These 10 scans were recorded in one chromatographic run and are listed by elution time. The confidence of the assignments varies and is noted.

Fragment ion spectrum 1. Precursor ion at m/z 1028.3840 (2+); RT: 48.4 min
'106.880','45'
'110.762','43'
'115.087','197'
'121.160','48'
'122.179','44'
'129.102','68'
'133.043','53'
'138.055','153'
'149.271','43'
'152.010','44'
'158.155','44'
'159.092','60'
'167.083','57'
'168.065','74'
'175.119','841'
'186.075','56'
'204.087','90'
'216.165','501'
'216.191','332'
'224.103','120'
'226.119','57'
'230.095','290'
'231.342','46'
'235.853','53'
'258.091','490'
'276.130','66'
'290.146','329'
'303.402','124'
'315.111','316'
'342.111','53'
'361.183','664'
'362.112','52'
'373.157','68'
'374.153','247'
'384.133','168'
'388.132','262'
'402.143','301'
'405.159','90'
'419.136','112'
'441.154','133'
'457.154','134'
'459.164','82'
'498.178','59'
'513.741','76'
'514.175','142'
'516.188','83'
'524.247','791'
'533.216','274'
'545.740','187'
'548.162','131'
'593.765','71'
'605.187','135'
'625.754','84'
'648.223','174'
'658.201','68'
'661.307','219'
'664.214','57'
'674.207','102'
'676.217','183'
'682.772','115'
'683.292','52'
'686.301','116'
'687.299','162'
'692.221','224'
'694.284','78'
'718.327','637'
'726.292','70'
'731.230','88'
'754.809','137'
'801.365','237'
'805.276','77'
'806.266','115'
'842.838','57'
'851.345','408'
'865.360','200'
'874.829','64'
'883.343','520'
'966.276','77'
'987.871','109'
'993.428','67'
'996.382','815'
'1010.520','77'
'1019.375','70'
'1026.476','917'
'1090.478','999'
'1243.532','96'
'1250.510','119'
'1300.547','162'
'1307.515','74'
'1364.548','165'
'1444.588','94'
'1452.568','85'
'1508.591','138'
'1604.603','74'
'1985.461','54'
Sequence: C(pyrocam)FPC(cam)GSGGC(cam)PQM(ox)GHYADR
Confidence: favoured
Assignments: {"133.043": "C(cam) immonium", "175.119": "y_1", "226.119": "int. PQ", "230.095": "int. PC(cam)-CO", "258.091": "int. PC(cam)", "290.146": "y_2", "315.111": "int. PC(cam)G", "361.183": "y_3", "362.112": "int. C(cam)GSG", "373.157": "int. PQM(ox)", "388.132": "b_3", "402.143": "int. PC(cam)GS", "405.159": "int. FPC(cam)", "459.164": "int. PC(cam)GSG", "513.741": "y_9-CH4SO++", "516.188": "int. PC(cam)GSGG", "524.247": "y_4", "545.740": "y_9++", "548.162": "b_4", "605.187": "b_5", "625.754": "y_10++", "661.307": "y_5", "674.207": "b_6-H2O", "682.772": "y_12++", "692.221": "b_6", "718.327": "y_6", "726.292": "y_13++", "731.230": "b_7-H2O", "754.809": "y_14++", "801.365": "y_7-CH4SO", "806.266": "b_8", "851.345": "y_16-CH4SO++", "865.360": "y_7", "874.829": "y_16-NH3++", "883.343": "y_16++", "966.276": "b_9", "993.428": "y_8", "996.382": "p-CH4SO++", "1019.375": "p-H2O++", "1026.476": "y_9-CH4SO", "1090.478": "y_9", "1243.532": "y_11-CH4SO", "1250.510": "y_10", "1300.547": "y_12-CH4SO", "1307.515": "y_11", "1364.548": "y_12", "1508.591": "y_14"}

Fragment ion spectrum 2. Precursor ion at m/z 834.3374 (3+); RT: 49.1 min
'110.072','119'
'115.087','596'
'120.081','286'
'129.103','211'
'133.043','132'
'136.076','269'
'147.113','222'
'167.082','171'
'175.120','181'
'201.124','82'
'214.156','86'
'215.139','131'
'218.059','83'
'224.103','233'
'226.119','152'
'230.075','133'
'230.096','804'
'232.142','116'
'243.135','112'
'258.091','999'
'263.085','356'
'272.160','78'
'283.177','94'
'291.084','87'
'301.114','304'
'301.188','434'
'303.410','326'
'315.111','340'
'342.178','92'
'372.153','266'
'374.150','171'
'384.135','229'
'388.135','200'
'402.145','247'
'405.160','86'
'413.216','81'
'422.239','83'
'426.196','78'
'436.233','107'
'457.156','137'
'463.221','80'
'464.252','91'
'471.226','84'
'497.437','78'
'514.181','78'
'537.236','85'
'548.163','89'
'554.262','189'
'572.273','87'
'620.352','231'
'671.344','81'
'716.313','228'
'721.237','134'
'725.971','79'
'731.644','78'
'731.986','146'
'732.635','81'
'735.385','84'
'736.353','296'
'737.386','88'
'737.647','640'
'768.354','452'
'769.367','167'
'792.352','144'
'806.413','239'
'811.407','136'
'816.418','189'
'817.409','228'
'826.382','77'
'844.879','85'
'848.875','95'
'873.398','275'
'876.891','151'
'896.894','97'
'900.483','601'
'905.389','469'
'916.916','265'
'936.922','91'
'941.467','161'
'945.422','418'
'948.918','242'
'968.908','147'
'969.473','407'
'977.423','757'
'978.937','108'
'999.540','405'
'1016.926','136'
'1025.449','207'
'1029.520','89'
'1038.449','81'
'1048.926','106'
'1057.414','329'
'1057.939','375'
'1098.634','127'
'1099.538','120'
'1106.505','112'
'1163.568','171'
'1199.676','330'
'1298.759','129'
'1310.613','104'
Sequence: no reliable match

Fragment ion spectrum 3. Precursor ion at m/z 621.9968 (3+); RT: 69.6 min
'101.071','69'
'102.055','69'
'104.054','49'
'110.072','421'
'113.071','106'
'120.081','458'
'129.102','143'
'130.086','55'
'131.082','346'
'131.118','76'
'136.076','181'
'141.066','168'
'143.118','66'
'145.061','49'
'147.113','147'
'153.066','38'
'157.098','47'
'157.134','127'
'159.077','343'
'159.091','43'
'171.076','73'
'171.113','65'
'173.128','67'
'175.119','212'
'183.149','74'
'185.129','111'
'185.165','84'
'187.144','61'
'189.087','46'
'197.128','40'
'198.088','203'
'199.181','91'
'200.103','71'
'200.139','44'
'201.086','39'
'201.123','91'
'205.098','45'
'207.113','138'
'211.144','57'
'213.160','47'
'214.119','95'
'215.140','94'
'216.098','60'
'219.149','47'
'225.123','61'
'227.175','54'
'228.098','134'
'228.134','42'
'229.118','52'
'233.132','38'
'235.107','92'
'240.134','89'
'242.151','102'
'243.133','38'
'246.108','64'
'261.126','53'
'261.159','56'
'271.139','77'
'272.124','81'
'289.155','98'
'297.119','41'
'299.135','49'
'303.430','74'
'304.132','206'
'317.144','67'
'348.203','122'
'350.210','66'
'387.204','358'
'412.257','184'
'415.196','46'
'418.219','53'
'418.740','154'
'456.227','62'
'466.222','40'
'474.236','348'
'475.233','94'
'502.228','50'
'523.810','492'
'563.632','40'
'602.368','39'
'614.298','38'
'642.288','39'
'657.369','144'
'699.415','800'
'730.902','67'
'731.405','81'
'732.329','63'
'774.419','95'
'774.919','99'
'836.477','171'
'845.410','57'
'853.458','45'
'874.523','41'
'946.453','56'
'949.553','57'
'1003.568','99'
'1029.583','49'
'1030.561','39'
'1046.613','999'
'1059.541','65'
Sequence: ASGTSFN(-nh3)AVPLHPNTVLR
Confidence: favoured
Assignments: {"110.072": "H immonium", "120.081": "F immonium", "131.082": "a_2", "141.066": "b_2-H2O", "143.118": "int. AV-CO", "145.061": "int. SG", "159.077": "b_2", "171.076": "int. TS-H2O", "171.113": "int. AV", "173.128": "int. TV-CO", "175.119": "y_1", "183.149": "int. PL-CO", "185.165": "int. VL-CO", "189.087": "int. TS", "197.128": "int. VP", "198.088": "b_3-H2O", "201.123": "int. TV", "207.113": "int. SF-CO", "211.144": "int. PL", "213.160": "int. VL", "216.098": "b_3", "228.098": "int. SGT-H2O", "235.107": "int. SF", "246.108": "int. SGT", "299.135": "b_4-H2O", "317.144": "b_4", "348.203": "int. PLH", "350.210": "y_6++", "415.196": "int. FN(-nh3)AV", "418.740": "y_7++", "523.810": "y_9++", "602.368": "y_5", "657.369": "y_12++", "699.415": "y_6", "730.902": "y_13++", "731.405": "y_13++ isotope", "774.419": "y_14++", "774.919": "y_14++ isotope", "836.477": "y_7", "853.458": "y_16++", "949.553": "y_8", "1029.583": "y_9-NH3", "1046.613": "y_9"}

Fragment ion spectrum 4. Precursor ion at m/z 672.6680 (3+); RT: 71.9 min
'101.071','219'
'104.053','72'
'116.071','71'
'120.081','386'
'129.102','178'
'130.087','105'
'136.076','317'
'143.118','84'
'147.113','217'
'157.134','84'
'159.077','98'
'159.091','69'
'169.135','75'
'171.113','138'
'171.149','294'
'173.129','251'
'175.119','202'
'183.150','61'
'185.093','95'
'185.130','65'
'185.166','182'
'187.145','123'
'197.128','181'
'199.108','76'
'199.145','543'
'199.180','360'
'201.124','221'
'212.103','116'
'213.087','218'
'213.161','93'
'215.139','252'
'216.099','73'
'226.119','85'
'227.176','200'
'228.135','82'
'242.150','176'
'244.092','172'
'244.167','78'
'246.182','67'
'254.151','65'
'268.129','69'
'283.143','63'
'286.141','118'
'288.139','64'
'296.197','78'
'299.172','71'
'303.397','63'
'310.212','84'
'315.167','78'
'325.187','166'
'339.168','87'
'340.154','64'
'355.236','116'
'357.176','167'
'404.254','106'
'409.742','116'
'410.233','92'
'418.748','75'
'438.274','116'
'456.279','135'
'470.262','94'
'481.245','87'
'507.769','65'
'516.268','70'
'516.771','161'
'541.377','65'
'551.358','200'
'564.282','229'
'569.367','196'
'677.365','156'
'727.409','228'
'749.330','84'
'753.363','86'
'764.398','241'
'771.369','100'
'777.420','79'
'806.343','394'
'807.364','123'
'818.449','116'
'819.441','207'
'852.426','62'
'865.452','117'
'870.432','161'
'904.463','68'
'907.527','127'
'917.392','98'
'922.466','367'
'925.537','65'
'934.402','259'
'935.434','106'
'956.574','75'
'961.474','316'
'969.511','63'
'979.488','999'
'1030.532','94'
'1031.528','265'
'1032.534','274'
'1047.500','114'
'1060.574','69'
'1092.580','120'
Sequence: N(deam)GAVQAASAVVLQGGEEMQR
Confidence: probable
Assignments: {"101.071": "Q immonium", "104.053": "M immonium", "175.119": "y_1", "216.099": "a_3", "244.092": "b_3", "749.330": "y_6", "753.363": "b_9-H2O", "764.398": "y_15-H2O++", "771.369": "b_9", "806.343": "y_7", "852.426": "b_10-H2O", "870.432": "b_10", "917.392": "y_8-NH3", "922.466": "y_18++", "934.402": "y_8", "969.511": "b_11", "1047.500": "y_9"}

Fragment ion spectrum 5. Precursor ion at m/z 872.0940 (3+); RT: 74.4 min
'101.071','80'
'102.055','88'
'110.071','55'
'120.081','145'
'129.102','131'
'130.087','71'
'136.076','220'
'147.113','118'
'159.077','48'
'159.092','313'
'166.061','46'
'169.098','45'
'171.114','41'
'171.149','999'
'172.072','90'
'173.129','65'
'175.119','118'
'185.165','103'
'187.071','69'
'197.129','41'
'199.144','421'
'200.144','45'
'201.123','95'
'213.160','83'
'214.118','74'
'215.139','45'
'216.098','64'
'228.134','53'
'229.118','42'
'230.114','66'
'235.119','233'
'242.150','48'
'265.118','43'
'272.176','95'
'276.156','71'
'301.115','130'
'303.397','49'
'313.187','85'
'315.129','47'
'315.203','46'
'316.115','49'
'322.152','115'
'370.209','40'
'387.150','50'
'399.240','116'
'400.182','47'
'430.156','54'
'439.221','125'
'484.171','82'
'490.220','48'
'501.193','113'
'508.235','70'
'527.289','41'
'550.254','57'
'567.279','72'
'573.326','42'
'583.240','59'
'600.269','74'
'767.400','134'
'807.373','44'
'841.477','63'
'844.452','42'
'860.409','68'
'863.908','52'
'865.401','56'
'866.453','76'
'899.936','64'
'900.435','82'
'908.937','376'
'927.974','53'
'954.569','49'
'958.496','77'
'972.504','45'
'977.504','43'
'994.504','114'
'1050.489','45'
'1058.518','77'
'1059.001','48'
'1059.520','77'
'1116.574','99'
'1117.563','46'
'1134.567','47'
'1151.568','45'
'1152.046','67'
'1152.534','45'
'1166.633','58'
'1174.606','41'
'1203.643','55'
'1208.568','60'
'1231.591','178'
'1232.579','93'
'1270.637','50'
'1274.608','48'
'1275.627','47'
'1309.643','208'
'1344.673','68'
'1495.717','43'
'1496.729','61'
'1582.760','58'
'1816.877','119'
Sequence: VVNGEEAVPHSWPW(diox)QVSLQYEK
Confidence: probable
Assignments: {"101.071": "Q immonium", "102.055": "E immonium", "110.071": "H immonium", "129.102": "y_1-H2O", "130.087": "y_1-NH3", "136.076": "Y immonium", "147.113": "y_1", "159.077": "int. GE-CO", "159.092": "W immonium", "171.114": "int. AV", "171.149": "a_2", "172.072": "int. NG", "173.129": "int. SL-CO", "187.071": "int. GE", "197.129": "int. VP", "199.144": "b_2", "201.123": "int. SL", "214.118": "int. VN", "228.134": "int. QV", "235.119": "int. PH", "242.150": "int. LQ", "276.156": "y_2", "301.115": "int. NGE", "313.187": "b_3", "316.115": "int. GEE", "322.152": "int. PHS", "370.209": "b_4", "387.150": "int. GEEA", "400.182": "int. VNGE", "430.156": "int. NGEE", "439.221": "y_3", "508.235": "int. PHSW", "550.254": "y_4-NH3", "567.279": "y_4", "767.400": "y_6", "860.409": "y_13++", "866.453": "y_7", "899.936": "y_14-H2O++", "900.435": "y_14-NH3++", "908.937": "y_14++", "977.504": "y_8-NH3", "1058.518": "y_17++", "1208.568": "y_20++", "1309.643": "y_10", "1495.717": "y_11", "1496.729": "y_11 isotope", "1582.760": "y_12", "1816.877": "y_14"}

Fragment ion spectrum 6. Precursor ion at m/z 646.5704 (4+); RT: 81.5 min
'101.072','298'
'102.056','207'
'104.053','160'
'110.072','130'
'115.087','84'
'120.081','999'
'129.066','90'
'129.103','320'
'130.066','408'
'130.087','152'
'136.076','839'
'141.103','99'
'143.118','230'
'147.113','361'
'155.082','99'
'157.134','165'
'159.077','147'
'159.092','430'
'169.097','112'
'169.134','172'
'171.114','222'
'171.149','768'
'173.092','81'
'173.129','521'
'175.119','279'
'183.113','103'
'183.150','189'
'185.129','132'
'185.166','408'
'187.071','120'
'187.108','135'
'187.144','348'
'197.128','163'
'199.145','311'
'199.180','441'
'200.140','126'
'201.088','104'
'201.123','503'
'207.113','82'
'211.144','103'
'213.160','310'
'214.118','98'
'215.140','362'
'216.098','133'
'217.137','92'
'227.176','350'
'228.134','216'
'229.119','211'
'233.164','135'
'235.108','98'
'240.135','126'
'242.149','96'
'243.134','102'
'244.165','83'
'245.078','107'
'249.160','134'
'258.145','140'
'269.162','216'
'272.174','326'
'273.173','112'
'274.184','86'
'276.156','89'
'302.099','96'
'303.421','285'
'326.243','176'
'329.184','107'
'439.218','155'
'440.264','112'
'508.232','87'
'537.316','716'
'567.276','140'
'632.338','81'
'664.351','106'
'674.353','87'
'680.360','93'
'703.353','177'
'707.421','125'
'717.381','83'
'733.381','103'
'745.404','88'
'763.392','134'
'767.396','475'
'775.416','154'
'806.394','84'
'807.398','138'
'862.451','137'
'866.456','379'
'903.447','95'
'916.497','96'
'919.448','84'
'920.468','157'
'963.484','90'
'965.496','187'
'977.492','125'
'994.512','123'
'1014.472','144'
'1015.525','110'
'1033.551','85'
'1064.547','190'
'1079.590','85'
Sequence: VVN(deam)GEEAVPHSWPWQVSLQYEK
Confidence: probable
Assignments: {"101.072": "Q immonium", "102.056": "E immonium", "110.072": "H immonium", "129.103": "y_1-H2O", "130.066": "y_2-NH3++", "130.087": "y_1-NH3", "136.076": "Y immonium", "147.113": "y_1", "159.092": "W immonium", "171.149": "a_2", "199.145": "b_2", "258.145": "y_2-H2O", "276.156": "y_2", "302.099": "int. N(deam)GE", "329.184": "int. SLQ", "439.218": "y_3", "508.232": "int. PHSW", "567.276": "y_4", "680.360": "y_5", "767.396": "y_6", "866.456": "y_7", "977.492": "y_8-NH3", "994.512": "y_8"}

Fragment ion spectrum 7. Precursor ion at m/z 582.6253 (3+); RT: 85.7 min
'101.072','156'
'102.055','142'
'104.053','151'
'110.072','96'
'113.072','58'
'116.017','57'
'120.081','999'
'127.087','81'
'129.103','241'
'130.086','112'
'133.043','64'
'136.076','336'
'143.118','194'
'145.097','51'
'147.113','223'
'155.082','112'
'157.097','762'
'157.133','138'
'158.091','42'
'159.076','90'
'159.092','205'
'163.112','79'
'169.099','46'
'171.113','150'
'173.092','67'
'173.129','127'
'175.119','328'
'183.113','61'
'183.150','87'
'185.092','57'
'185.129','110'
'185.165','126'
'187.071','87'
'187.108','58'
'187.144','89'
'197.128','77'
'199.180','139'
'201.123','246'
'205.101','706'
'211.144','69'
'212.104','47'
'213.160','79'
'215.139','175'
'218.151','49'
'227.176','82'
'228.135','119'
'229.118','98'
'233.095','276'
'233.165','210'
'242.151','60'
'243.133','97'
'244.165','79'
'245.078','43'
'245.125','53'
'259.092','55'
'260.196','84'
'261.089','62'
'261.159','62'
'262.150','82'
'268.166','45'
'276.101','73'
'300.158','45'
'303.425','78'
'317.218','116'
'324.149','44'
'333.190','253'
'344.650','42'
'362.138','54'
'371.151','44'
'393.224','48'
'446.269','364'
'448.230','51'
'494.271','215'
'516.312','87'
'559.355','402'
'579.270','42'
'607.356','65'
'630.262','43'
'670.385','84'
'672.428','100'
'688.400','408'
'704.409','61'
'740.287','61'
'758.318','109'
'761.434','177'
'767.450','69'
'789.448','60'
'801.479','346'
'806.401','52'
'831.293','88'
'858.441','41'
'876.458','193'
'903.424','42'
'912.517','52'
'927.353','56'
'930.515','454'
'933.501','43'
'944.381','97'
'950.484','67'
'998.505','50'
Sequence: GPGTDENC(cam)LIEILASR as its M+1 isotope
Confidence: secure
Assignments: {"102.055": "E immonium", "127.087": "a_2", "133.043": "C(cam) immonium", "155.082": "b_2", "158.091": "y_1-NH3", "175.119": "y_1", "212.104": "b_3", "245.125": "y_2-NH3", "262.150": "y_2", "333.190": "y_3", "446.269": "y_4", "559.355": "y_5", "670.385": "y_6-H2O", "688.400": "y_6", "801.479": "y_7", "831.293": "b_8", "927.353": "b_9-NH3", "944.381": "b_9"}

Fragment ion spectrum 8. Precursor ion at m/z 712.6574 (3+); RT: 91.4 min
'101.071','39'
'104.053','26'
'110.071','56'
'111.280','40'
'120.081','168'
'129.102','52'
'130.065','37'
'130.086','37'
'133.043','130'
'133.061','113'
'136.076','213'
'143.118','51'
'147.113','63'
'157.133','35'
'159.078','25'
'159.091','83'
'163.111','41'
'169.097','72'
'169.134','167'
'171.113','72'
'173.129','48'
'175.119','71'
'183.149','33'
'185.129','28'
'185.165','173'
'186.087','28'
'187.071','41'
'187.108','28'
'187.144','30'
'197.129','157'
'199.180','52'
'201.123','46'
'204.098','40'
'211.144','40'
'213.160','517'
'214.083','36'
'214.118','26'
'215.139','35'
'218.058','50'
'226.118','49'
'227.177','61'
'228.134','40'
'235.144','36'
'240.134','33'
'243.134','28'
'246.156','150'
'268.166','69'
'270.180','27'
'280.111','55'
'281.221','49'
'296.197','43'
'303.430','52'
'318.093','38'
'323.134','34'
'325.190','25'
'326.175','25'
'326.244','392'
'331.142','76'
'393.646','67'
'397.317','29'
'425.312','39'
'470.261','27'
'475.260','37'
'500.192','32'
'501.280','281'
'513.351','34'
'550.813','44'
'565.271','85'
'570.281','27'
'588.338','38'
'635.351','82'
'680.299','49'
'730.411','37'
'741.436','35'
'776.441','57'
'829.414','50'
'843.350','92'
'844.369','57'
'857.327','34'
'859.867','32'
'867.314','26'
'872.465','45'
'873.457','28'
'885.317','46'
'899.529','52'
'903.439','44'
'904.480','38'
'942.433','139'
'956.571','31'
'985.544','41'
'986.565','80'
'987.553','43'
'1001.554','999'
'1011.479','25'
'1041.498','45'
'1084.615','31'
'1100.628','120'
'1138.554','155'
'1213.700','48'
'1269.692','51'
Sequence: C(cam)WTDN(-nh3)GPALPVVYDFGDAR
Confidence: favoured
Assignments: {"120.081": "F immonium", "133.043": "a_1", "136.076": "Y immonium", "159.091": "W immonium", "175.119": "y_1", "246.156": "y_2", "565.271": "y_5", "680.299": "y_6", "843.350": "y_7", "857.327": "a_8", "867.314": "b_8-H2O", "885.317": "b_8", "942.433": "y_8", "1041.498": "y_9", "1138.554": "y_10"}

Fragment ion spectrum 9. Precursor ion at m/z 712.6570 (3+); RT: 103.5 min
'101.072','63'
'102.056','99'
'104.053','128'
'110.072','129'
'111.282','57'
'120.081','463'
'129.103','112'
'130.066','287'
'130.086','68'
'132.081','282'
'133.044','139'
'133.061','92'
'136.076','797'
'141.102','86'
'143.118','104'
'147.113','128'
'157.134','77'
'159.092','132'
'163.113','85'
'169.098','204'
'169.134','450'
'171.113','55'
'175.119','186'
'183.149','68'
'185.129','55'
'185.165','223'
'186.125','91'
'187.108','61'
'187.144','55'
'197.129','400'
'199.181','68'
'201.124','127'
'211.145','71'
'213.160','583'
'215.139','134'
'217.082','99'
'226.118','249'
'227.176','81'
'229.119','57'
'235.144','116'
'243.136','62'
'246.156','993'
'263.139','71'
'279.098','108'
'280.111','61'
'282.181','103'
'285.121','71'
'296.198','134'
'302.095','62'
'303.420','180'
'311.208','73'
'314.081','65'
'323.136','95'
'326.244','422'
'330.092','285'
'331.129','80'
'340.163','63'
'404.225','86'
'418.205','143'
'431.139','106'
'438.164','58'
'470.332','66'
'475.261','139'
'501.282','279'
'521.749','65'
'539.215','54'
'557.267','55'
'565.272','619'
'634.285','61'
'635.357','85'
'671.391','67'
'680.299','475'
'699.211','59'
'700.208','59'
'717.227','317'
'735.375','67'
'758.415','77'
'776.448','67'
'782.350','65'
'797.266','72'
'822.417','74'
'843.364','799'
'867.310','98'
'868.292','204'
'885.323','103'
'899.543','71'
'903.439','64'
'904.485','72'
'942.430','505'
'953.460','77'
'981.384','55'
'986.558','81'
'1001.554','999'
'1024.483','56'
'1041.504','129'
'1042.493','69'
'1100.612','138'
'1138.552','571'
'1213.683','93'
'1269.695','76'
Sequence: C(pyrocam)WTDNGPALPVVYDFGDAR
Confidence: favoured
Assignments: {"120.081": "F immonium", "136.076": "Y immonium", "141.102": "int. PA-CO", "157.134": "int. AL-CO", "159.092": "W immonium", "169.098": "int. PA", "169.134": "int. PV-CO", "175.119": "y_1", "183.149": "int. LP-CO", "185.129": "int. AL", "197.129": "int. PV", "211.145": "int. LP", "217.082": "int. TD", "226.118": "int. GPA", "235.144": "int. VY-CO", "246.156": "y_2", "263.139": "int. VY", "279.098": "int. YD", "282.181": "int. PAL", "296.198": "int. PVV", "302.095": "a_2", "330.092": "b_2", "340.163": "int. NGPA", "418.205": "y_4", "431.139": "b_3", "565.272": "y_5", "680.299": "y_6", "699.211": "b_6-H2O", "700.208": "b_6-NH3", "717.227": "b_6", "797.266": "b_7-NH3", "843.364": "y_7", "867.310": "b_8-H2O", "868.292": "b_8-NH3", "885.323": "b_8", "942.430": "y_8", "981.384": "b_9-NH3", "1024.483": "y_9-NH3", "1041.504": "y_9", "1138.552": "y_10"}

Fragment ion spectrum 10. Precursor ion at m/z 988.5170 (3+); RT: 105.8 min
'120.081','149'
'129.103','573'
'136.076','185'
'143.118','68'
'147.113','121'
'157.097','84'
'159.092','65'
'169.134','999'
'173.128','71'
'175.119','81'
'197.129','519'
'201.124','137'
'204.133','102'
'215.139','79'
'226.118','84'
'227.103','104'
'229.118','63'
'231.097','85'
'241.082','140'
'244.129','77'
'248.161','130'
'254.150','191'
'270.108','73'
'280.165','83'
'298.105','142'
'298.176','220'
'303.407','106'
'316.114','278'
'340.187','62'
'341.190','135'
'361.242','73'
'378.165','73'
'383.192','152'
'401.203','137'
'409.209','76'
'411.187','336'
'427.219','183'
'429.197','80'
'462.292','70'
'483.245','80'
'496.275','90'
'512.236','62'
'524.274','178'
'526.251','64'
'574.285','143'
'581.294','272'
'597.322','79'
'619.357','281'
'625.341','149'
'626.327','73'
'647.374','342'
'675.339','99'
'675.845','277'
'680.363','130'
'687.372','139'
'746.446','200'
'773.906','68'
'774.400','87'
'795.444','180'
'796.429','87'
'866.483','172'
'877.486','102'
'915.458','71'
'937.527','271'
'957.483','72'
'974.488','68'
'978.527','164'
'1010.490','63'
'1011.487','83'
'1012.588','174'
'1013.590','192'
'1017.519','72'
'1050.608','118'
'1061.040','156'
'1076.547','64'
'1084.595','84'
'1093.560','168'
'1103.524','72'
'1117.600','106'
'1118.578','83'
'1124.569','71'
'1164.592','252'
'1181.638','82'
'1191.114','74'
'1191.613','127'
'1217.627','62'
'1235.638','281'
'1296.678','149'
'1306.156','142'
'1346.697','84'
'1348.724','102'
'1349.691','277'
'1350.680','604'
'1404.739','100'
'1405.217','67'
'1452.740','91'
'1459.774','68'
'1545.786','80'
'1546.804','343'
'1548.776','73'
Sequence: GPEVDIKGPKVDIN(-nh3)APDVGVQGPDWHLK
Confidence: outside chance
Other contenders: VPETKGM(ox)PLEVIIEFFSVGAKQVDDAK - outside chance
Assignments, taking the likeliest candidate: {"129.103": "y_1-H2O", "147.113": "y_1", "159.092": "W immonium", "383.192": "b_4", "675.845": "y_12++", "680.363": "y_5-H2O", "796.429": "b_8", "1076.547": "b_22-NH3++", "1118.578": "y_10-H2O", "1124.569": "b_23-H2O++", "1191.114": "b_24++", "1191.613": "b_24++ isotope", "1217.627": "y_11-H2O", "1235.638": "y_11", "1348.724": "b_13", "1350.680": "y_12", "1405.217": "y_26++"}

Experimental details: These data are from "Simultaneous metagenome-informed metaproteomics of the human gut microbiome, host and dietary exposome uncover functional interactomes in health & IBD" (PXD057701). Organisms in this study: Homo sapiens and Mus musculus. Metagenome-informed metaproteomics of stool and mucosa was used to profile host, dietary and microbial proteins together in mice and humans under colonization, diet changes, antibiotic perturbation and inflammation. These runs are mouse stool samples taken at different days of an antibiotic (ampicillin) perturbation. The protease here was trypsin. MS2 fragmentation method: HCD.